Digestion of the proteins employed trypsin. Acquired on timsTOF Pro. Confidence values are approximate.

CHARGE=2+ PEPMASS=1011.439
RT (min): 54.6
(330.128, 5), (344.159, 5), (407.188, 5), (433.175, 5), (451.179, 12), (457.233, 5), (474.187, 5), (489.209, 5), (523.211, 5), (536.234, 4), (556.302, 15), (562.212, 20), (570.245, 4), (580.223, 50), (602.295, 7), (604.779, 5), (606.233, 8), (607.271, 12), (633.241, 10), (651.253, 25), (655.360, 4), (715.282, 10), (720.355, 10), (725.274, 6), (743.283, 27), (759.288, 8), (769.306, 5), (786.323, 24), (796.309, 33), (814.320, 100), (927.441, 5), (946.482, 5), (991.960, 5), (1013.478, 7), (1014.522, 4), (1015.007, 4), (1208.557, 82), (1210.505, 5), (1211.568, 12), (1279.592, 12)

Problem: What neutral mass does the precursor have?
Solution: It comes to 2020.863 Da, via (m/z − 1.00728) × 2.

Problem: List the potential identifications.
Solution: YSEAEYAPPMYIAEMEK (0.99)

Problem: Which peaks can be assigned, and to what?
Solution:
330.128 → int EAE
407.188 → y3
451.179 → b4
536.234 → y4
562.212 → b5-H2O
580.223 → b5
602.295 → int PPMYI
604.779 → y10^2+
607.271 → y5
720.355 → y6
725.274 → b6-H2O
743.283 → b6
786.323 → a7
796.309 → b7-H2O
814.320 → b7
1208.557 → y10
1279.592 → y11

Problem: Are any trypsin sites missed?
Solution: No missed sites.

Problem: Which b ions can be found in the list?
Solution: b4, b5, b6 and b7.

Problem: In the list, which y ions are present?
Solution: y3, y4, y5, y6, y10 and y11.

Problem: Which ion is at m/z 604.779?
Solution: m/z 604.779 corresponds to y10^2+, i.e. the last 10 residues (PPMYIAEMEK), charge 2+.